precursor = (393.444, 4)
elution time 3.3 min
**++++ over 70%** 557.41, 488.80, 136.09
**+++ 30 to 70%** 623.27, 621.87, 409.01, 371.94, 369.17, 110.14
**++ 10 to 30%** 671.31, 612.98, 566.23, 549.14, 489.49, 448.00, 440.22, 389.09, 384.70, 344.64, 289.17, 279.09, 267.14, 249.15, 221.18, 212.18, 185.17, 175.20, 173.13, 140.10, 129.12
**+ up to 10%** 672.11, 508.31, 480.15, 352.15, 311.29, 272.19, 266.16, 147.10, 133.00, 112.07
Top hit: QTVEHC(+57.02)QYRPPR [99%]
Mods: carbamidomethylation on C6
Elemental formula: C66H103N23O20S
Backbone bonds with an ion: 8 of 11
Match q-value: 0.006
Ion assignments: H immonium = 110.14 | Y immonium = 136.09 | y1 = 175.20 | y3++ = 185.17 | b2-H2O = 212.18 | y2 = 272.19 | b3-H2O = 311.29 | y3-NH3 = 352.15 | y3 = 369.17 | y8+++ = 371.94 | precursor-H2O++++ = 389.09 | y6++ = 409.01 | b4-H2O = 440.22 | y10+++ = 448.00 | y7++ = 488.80 | y4-NH3 = 508.31 | y8++ = 557.41 | y9-H2O++ = 612.98 | y9++ = 621.87 | y10++ or y5-NH3 = 671.31

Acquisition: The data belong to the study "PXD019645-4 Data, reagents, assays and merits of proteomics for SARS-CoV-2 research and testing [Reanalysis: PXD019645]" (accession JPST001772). For digestion, trypsin was used. Note that the instrument was Orbitrap Fusion Lumos. Fragment tolerance: 0.5 m/z.